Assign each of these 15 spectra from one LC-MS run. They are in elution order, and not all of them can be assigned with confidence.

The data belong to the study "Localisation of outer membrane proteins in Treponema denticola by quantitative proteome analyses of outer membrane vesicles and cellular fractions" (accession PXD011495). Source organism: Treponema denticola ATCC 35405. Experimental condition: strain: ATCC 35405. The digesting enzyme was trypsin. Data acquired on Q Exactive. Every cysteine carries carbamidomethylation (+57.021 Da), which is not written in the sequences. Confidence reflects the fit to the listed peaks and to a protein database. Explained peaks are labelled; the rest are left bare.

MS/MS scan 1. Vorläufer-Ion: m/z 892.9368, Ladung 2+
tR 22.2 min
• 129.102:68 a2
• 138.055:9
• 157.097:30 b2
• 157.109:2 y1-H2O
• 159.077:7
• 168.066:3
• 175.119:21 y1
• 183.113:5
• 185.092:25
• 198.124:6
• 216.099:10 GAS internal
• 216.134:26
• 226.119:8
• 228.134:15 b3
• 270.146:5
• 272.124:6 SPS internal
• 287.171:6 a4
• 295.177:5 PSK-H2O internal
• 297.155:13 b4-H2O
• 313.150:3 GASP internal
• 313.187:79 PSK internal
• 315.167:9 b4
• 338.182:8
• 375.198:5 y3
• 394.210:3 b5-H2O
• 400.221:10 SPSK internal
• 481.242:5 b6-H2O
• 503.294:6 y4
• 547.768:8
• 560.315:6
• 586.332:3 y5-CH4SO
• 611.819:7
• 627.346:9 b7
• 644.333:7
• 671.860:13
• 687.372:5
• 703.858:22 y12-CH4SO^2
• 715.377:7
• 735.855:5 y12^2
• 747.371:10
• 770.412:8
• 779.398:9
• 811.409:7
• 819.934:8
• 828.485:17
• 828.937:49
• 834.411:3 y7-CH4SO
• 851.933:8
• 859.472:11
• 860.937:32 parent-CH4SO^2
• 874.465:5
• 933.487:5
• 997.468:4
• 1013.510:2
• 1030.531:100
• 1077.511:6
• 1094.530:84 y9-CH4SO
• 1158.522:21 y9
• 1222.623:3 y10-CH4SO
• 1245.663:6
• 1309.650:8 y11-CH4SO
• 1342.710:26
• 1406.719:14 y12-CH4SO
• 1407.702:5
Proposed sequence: VGASPSKPYM[Oxidation]TM[Oxidation]KAER
ID confidence: probable
Competing matches: -
Formula: C75H125N21O25S2 | Error: -0.4 ppm | Cleavages seen: 7 of 15 | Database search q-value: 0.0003 | Organism: Treponema denticola

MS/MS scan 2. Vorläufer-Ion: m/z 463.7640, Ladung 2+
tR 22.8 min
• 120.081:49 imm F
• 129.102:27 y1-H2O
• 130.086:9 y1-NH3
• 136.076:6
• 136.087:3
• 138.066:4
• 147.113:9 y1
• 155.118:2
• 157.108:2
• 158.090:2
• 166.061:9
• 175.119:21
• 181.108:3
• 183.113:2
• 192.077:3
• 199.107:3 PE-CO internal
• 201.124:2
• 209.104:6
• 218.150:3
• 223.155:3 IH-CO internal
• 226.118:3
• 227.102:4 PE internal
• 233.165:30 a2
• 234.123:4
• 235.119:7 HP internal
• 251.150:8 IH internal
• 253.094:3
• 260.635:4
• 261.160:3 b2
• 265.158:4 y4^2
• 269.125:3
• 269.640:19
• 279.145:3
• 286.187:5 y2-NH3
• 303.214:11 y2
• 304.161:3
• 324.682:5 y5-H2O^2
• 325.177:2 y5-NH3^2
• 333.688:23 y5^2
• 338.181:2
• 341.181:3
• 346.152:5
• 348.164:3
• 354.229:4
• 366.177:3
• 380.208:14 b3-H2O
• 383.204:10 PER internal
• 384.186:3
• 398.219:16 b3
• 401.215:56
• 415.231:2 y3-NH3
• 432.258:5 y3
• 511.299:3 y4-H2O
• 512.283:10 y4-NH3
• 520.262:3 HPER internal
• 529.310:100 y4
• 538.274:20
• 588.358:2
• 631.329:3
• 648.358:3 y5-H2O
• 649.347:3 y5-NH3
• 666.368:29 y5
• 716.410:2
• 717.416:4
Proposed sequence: FIHPERK
ID confidence: confident
Competing matches: -
Formula: C43H67N13O10 | Error: +0.1 ppm | Cleavages seen: 5 of 6 | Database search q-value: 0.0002 | Organism: Treponema denticola

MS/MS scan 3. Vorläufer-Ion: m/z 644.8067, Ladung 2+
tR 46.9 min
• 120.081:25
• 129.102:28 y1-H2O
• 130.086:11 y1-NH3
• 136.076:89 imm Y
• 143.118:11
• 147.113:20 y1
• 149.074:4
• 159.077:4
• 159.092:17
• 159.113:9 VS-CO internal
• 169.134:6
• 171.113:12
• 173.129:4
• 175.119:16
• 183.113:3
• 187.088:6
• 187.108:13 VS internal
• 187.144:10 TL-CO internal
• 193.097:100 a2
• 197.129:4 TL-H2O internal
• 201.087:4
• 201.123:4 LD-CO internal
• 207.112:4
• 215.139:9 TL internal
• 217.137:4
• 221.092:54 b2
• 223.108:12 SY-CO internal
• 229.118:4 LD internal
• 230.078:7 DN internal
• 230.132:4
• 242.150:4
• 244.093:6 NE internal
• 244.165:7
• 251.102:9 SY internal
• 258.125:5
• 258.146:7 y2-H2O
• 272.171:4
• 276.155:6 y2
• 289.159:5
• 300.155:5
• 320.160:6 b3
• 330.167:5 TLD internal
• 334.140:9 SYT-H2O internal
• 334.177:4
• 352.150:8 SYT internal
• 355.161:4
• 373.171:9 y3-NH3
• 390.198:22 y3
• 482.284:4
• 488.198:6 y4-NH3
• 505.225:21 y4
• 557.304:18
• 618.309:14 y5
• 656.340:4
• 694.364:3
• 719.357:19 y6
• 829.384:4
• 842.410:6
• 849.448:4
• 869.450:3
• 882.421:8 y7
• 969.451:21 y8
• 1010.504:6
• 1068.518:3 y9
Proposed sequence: GYVSYTLDNEK
ID confidence: confident
Competing matches: -
Formula: C57H85N13O21 | Error: +0.4 ppm | Cleavages seen: 9 of 10 | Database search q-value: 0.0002 | Organism: Treponema denticola

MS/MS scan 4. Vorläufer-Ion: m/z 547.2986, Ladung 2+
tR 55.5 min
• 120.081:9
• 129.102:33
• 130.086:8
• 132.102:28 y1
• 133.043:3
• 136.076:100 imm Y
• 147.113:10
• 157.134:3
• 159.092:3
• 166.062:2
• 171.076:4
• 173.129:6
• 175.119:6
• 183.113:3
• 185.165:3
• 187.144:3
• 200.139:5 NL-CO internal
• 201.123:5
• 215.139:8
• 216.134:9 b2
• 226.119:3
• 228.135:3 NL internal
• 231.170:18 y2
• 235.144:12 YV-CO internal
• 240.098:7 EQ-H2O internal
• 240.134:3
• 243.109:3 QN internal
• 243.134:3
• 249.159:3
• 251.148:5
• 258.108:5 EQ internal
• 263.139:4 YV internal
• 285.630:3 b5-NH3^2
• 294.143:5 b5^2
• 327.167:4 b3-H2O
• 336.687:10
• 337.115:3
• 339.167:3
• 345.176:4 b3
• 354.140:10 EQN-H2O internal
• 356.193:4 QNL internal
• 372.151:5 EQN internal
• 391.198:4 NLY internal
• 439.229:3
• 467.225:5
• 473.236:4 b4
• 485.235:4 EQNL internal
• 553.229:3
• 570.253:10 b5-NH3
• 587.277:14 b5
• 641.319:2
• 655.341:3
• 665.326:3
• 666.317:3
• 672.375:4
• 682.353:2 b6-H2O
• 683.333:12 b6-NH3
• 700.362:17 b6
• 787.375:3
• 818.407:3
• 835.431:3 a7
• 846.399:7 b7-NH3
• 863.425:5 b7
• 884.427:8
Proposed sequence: SKEQNLYVL
ID confidence: confident
Competing matches: -
Formula: C49H80N12O16 | Error: +1.0 ppm | Cleavages seen: 7 of 8 | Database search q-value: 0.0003 | Organism: Treponema denticola

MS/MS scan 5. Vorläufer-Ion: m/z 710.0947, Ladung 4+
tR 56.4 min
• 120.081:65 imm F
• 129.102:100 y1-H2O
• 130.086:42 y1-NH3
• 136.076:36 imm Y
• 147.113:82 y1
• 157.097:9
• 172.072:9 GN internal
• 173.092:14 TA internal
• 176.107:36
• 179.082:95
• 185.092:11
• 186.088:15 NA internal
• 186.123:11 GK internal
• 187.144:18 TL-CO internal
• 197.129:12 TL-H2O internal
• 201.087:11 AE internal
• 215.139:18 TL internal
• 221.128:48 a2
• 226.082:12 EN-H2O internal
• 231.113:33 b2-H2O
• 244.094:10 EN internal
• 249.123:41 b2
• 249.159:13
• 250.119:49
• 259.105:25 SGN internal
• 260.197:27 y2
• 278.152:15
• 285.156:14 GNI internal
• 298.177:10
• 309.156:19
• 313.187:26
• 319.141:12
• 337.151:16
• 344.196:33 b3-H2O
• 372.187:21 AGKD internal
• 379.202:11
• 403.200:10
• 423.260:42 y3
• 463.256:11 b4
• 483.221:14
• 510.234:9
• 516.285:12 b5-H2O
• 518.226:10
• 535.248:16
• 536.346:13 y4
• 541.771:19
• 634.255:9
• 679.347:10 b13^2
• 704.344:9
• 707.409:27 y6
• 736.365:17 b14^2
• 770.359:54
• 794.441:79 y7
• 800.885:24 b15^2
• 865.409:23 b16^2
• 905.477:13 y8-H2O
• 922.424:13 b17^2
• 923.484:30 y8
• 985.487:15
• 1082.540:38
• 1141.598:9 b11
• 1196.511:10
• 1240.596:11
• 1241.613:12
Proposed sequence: FTLTAGKDGIHSENEENAESGNIYIK
ID confidence: confident
Competing matches: -
Formula: C122H189N33O45 | Error: -0.6 ppm | Cleavages seen: 15 of 25 | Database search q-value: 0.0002 | Organism: Treponema denticola

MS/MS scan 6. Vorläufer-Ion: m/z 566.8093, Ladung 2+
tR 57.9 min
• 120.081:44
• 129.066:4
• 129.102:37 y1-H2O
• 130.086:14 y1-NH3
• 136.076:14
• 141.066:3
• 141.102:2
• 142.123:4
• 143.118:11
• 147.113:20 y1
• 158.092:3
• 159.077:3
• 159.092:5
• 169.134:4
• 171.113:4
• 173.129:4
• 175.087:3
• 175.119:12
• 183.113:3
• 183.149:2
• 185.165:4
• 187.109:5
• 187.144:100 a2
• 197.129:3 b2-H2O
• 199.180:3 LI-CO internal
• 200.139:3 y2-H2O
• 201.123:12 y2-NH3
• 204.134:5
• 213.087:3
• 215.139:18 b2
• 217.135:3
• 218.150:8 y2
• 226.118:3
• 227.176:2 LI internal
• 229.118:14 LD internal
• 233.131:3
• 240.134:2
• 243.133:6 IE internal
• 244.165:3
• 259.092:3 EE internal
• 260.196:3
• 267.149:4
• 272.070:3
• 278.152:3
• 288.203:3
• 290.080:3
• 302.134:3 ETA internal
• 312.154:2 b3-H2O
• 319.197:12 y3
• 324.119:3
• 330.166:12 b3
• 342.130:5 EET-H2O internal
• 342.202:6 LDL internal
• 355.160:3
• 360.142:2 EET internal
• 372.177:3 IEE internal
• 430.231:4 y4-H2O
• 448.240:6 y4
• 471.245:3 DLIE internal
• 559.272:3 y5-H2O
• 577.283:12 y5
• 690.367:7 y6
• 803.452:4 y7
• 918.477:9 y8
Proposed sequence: TLDLIEETAK
ID confidence: confident
Competing matches: -
Formula: C49H85N11O19 | Error: +1.5 ppm | Cleavages seen: 8 of 9 | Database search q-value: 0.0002 | Organism: Treponema denticola

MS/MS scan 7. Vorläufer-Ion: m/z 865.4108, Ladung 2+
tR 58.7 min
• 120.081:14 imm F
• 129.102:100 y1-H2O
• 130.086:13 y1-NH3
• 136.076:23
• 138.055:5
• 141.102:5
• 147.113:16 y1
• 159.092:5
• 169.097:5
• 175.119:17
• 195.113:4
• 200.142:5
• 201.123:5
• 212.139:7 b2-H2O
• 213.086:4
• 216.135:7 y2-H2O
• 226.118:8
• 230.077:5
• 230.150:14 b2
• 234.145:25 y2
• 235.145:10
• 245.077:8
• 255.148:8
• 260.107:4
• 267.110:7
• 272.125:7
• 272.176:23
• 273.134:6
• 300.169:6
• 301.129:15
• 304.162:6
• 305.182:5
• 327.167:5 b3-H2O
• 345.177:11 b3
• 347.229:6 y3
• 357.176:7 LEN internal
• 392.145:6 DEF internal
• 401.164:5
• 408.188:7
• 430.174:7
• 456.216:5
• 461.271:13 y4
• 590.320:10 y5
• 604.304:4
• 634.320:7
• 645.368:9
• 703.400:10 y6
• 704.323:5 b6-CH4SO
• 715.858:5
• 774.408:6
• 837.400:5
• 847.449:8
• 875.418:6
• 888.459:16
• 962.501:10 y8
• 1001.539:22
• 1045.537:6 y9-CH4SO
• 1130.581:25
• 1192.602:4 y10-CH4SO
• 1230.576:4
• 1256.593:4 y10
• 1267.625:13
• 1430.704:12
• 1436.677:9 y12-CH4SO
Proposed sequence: TKDEFM[Oxidation]MQLENLSK
ID confidence: probable
Competing matches: TKDEFMM[Oxidation]QLENLSK (unlikely)
Formula: C73H120N18O26S2 | Error: +0.5 ppm | Cleavages seen: 10 of 13 | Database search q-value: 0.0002 | Organism: Treponema denticola

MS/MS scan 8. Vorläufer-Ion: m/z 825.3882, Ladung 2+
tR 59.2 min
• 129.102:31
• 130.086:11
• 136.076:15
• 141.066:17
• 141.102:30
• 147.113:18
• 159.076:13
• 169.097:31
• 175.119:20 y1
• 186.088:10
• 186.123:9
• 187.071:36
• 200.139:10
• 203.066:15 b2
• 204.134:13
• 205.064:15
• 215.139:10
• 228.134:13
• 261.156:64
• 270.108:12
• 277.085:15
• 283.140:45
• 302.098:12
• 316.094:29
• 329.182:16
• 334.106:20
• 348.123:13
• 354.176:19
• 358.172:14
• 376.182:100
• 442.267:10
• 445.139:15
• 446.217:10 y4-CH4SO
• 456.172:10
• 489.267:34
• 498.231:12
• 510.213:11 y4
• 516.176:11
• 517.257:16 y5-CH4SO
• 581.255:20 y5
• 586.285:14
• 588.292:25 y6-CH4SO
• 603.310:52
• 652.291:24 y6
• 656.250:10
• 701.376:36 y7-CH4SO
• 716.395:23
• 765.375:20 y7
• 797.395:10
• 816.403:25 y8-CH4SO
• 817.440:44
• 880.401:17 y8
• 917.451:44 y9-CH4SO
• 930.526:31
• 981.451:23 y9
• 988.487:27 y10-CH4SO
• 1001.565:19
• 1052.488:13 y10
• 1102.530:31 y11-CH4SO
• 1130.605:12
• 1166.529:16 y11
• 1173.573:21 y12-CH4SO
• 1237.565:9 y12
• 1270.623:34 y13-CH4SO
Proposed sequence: SDLPANATDLAAGM[Oxidation]MR
ID confidence: possible
Competing matches: SDLPANATDLAAGMM[Oxidation]R (possible)
Organism: Treponema denticola

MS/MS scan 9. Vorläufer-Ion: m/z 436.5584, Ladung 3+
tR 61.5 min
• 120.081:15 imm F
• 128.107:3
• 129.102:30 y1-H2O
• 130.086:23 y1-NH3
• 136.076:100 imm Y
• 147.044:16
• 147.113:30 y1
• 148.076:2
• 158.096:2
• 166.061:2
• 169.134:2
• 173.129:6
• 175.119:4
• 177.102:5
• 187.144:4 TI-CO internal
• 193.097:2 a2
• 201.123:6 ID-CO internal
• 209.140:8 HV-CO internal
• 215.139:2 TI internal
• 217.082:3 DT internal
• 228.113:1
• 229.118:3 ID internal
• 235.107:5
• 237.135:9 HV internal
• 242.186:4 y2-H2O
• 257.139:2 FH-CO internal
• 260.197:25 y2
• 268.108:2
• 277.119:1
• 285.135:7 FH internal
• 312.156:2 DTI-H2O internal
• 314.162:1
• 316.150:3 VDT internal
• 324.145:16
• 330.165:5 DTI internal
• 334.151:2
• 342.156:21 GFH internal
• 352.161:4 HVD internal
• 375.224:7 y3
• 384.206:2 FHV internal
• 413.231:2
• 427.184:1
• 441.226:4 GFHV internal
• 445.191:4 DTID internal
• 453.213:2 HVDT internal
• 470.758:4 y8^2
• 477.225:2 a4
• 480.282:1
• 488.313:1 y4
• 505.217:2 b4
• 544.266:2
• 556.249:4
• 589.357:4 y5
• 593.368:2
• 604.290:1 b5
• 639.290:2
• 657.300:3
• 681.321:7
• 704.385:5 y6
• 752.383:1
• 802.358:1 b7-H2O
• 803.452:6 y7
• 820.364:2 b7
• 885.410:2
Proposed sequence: YGFHVDTIDLK
ID confidence: confident
Competing matches: -
Formula: C61H90N14O18 | Error: -1.8 ppm | Cleavages seen: 8 of 10 | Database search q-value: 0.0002 | Organism: Treponema denticola

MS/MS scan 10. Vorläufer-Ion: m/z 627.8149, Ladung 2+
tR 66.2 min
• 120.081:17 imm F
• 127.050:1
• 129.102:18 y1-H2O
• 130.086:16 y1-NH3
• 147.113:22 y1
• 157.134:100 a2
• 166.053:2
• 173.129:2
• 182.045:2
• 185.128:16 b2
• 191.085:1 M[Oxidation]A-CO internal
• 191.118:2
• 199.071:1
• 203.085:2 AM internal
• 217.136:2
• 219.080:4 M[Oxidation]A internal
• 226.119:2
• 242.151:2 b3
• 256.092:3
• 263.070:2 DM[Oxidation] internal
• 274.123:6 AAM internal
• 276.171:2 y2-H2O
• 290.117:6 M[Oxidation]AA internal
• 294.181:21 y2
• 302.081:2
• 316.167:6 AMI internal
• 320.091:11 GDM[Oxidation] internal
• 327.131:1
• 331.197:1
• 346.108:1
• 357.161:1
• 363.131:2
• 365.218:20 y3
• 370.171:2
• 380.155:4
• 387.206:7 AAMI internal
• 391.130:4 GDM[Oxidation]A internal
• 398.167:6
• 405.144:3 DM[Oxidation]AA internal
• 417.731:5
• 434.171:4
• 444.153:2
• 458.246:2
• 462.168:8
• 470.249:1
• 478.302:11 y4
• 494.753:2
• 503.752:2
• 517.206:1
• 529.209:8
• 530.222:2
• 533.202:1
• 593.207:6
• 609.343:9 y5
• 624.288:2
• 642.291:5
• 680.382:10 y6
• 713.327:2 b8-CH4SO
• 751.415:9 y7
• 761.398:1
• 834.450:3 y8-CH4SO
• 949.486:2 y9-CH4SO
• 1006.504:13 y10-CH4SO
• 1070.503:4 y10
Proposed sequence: AIGDM[Oxidation]AAMIAFK
ID confidence: confident
Competing matches: -
Formula: C55H91N13O16S2 | Error: +0.3 ppm | Cleavages seen: 9 of 11 | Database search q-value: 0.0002 | Organism: Treponema denticola

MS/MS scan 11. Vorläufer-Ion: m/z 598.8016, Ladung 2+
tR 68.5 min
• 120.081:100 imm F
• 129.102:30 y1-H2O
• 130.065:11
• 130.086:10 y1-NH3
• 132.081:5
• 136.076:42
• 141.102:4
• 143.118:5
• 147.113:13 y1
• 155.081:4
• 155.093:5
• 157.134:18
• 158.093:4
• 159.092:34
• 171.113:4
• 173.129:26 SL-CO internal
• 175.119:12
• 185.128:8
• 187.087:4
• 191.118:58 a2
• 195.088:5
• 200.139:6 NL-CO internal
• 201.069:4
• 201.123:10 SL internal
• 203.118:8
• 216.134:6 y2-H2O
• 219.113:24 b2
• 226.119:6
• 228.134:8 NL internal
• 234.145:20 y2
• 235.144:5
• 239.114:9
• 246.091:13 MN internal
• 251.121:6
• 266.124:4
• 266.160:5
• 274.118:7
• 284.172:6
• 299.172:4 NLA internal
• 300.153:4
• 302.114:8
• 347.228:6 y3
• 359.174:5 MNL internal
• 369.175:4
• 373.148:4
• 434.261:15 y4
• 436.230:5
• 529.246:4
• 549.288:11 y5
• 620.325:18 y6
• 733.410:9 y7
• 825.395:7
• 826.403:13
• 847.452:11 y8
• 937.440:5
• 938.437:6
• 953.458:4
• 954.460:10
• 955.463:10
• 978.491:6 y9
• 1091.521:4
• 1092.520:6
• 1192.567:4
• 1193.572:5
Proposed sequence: AFMNLADSLSK
ID confidence: confident
Competing matches: -
Formula: C52H85N13O17S | Error: -1.7 ppm | Cleavages seen: 9 of 10 | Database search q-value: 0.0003 | Organism: Treponema denticola
Further peaks fit a co-eluting peptide: IADWLTHQGGFQGGFR/3 at m/z 597.30, with y1 (175.119), b2 (185.128), b3 (300.153), y4 (436.230), y8 (825.395), y9 (953.458)

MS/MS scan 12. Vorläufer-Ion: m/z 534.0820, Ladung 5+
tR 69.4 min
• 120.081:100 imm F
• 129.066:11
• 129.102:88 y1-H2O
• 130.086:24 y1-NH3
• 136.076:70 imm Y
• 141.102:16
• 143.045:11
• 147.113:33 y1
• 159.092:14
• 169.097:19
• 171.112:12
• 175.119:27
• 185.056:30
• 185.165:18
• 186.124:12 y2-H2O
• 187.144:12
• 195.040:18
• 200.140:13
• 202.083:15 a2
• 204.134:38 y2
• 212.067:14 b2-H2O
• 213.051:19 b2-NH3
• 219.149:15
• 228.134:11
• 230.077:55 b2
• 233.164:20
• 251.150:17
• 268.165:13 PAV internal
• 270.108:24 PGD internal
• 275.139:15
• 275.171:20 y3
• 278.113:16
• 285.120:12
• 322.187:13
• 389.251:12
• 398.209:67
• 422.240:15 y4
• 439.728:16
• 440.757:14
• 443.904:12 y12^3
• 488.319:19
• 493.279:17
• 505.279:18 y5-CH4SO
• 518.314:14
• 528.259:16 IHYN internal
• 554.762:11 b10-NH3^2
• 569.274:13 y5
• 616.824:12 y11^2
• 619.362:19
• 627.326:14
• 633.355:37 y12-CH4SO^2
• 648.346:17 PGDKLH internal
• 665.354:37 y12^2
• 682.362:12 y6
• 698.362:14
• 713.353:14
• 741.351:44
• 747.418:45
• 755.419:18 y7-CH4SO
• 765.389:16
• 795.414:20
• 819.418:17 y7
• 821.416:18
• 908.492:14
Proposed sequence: DNTPAVIHYNIVPGDKLHIM[Oxidation]FAGK
ID confidence: probable
Competing matches: -
Formula: C121H188N32O34S | Error: +1.9 ppm | Cleavages seen: 10 of 23 | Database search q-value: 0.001 | Organism: Treponema denticola

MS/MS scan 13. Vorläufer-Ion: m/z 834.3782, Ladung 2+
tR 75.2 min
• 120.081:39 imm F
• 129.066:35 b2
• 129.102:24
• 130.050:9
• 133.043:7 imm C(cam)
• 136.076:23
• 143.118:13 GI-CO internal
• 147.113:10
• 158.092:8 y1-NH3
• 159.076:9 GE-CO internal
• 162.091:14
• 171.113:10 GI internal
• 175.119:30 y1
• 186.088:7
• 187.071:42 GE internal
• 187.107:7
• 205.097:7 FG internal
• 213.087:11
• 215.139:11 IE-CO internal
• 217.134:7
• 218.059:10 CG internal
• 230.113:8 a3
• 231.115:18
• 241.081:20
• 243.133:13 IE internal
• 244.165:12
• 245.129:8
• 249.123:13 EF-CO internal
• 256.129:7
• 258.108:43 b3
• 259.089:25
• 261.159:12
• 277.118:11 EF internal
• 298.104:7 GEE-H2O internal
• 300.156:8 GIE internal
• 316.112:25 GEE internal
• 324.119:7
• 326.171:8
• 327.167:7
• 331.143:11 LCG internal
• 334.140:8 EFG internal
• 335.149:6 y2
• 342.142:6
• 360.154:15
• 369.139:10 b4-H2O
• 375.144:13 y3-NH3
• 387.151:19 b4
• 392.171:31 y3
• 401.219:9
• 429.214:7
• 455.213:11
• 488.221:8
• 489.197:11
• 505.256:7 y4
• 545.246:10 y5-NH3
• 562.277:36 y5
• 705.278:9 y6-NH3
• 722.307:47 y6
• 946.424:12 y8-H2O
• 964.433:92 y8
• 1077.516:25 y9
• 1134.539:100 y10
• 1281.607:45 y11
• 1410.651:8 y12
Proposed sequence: AGEEFGIELCGLGCR
ID confidence: confident
Competing matches: -
Formula: C69H110N20O24S2 | Error: -1.5 ppm | Cleavages seen: 12 of 14 | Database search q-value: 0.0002 | Organism: Treponema denticola

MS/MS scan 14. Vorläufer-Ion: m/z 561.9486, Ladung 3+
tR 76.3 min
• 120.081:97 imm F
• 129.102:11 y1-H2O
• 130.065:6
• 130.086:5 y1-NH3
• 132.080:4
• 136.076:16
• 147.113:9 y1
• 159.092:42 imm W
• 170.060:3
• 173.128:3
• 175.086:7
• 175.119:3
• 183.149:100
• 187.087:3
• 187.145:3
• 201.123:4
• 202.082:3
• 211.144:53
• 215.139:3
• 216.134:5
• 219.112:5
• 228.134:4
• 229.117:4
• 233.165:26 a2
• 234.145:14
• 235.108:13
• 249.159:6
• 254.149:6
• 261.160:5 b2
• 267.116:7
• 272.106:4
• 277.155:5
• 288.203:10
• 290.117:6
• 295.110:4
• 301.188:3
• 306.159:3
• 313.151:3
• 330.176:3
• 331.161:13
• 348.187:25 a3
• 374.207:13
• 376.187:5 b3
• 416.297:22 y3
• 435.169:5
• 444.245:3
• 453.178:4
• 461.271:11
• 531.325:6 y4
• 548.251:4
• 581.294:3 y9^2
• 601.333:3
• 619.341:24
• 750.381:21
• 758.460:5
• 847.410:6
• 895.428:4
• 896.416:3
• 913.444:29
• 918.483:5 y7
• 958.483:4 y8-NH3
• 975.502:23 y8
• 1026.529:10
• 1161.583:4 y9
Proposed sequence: FLDFWGCNIDLRK
ID confidence: confident
Competing matches: -
Formula: C78H114N20O20S | Error: +0.0 ppm | Cleavages seen: 8 of 12 | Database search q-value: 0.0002 | Organism: Treponema denticola

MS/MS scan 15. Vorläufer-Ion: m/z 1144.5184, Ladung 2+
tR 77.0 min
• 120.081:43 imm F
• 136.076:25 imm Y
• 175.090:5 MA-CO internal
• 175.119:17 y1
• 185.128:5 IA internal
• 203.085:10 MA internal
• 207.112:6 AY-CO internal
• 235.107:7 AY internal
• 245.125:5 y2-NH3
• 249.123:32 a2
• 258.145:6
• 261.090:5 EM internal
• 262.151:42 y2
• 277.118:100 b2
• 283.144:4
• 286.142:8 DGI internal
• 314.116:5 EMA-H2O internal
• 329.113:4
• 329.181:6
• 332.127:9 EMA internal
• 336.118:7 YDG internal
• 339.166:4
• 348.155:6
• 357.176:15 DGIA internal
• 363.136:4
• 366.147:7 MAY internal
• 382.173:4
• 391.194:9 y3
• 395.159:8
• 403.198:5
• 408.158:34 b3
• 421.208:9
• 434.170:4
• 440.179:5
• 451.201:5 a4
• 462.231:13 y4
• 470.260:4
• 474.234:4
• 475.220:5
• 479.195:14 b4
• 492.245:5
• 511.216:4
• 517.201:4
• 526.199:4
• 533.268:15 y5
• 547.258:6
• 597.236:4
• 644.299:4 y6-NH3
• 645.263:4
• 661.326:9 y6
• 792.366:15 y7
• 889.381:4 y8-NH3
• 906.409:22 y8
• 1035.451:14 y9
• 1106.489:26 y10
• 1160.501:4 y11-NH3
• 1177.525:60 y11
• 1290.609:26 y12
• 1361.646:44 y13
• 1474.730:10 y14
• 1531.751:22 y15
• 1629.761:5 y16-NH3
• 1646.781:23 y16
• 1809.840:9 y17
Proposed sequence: FEMAYDGIAIAAENMQAAESR
ID confidence: confident
Competing matches: -
Formula: C97H150N26O34S2 | Error: -1.2 ppm | Cleavages seen: 19 of 20 | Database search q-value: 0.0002 | Organism: Treponema denticola